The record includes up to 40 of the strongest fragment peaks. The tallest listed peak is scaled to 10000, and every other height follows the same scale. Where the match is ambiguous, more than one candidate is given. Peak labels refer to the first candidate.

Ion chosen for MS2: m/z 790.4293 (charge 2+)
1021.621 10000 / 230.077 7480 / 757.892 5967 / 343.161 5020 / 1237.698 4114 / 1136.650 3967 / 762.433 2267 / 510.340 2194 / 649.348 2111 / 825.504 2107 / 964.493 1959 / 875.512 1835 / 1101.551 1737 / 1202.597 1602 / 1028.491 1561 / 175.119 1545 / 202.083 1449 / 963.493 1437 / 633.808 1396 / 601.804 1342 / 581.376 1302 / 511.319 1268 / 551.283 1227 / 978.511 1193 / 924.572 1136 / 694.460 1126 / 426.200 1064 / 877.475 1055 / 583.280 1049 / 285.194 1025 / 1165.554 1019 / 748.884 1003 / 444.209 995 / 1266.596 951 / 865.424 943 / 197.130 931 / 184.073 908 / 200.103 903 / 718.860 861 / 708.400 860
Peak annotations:
m/z 510.340: y4
m/z 581.376: y5 +A
m/z 694.460: y6 +L
m/z 825.504: y7 +M
m/z 924.572: y8 +V
m/z 1021.621: y9 +P
m/z 511.319: y9(2+)
m/z 1136.650: y10 +D
m/z 1237.698: y11 +T
m/z 230.077: b2 +ND
m/z 343.161: b3 +L
m/z 444.209: b4 +T
m/z 426.200: b4-H2O
m/z 202.083: a2
m/z 197.130: int. PV
m/z 649.348: int. PVMLAH
Interpretation: NDLTDPVMLAHLLK, probability 0.99
Mods: none | Calculated mass: 1578.8440 Da | Precursor mass error: +0.1 ppm | Intensity explained: 56% | Bond coverage: 9 of 13 | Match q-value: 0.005 | Protein: Glyceraldehyde-3-phosphate dehydrogenase (gap, A0A0H2ZNS0) | Location: 33-46 | Species: Streptococcus pneumoniae | Neutral mass: 1578.844 Da | Termini: one end was not made by the enzyme | Order not fixed by the main ion series: N1-D2, H11-K14

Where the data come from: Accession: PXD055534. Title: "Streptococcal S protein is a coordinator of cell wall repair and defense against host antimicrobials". Taxon: Streptococcus pneumoniae D39. Sample details: strain: D39; material: cell lysate; medium: C+Y medium; time: exponential phase (OD600 0.2); extract: GFP-Trap pull-down. The proteins had been digested by trypsin. Source instrument: Orbitrap Exploris 480.